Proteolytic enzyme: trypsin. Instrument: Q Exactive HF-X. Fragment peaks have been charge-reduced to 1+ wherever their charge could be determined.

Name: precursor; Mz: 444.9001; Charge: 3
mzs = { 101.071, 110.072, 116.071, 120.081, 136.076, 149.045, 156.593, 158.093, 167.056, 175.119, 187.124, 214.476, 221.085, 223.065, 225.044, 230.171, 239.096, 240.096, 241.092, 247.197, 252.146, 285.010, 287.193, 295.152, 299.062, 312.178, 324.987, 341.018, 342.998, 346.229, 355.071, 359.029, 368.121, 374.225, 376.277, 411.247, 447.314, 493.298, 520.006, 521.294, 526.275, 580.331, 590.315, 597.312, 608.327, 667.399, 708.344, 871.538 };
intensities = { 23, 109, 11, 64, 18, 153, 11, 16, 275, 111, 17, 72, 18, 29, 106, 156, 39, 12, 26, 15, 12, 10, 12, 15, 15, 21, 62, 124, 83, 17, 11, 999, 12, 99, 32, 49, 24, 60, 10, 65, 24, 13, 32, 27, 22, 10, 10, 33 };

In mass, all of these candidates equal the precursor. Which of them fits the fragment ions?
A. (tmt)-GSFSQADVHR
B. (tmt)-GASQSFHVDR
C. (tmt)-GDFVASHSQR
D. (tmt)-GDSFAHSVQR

The answer is A, (tmt)-GSFSQADVHR.

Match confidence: confident, 99%
Ion assignments:
230.171	whole tag
175.119	y1
110.072	imm H
374.225	b2
521.294	b3
120.081	imm F
493.298	a3
411.247	y3
590.315	b4-H2O
597.312	y5
526.275	y4
101.071	imm Q
608.327	b4
312.178	y2
346.229	a2
158.093	y1-NH3
295.152	y2-NH3
580.331	a4
287.193	b1
156.593	y2++
708.344	y6-NH3